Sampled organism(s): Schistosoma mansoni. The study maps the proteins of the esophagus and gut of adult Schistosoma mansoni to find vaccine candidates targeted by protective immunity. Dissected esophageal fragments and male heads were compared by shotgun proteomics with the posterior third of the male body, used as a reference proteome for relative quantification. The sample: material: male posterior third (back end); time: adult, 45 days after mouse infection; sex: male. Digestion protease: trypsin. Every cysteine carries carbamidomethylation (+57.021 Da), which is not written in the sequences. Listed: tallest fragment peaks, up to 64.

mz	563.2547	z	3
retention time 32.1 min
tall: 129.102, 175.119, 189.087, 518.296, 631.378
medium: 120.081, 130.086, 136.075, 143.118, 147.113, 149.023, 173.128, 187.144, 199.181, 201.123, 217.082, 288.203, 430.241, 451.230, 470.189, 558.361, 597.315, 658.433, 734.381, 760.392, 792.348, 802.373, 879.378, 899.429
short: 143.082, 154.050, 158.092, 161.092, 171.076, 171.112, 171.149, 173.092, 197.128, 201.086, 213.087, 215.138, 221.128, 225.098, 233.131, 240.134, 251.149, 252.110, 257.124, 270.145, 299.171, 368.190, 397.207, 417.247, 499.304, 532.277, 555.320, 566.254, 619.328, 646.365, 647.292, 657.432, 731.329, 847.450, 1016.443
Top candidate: AVYNHSHSPEDFER [very high, 99%]
Modified residues: none
Theoretical neutral mass: 1686.7386 Da
Error: +2.1 ppm
Intensity explained: 21%
Backbone bonds with an ion: 7 of 13
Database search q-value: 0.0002
Protein match: EOG090X0HTT (A0A3Q0KMJ6)
Residues: 15-28
Neutral mass: 1686.742 Da
Fragment matches: 120.081 is Imm-F, 136.075 is Imm-Y, 143.118 is a2, 158.092 is y1-NH3, 171.112 is b2, 175.119 is y1, 451.230 is y3, 566.254 is y4, 792.348 is y6, 879.378 is y7, 1016.443 is y8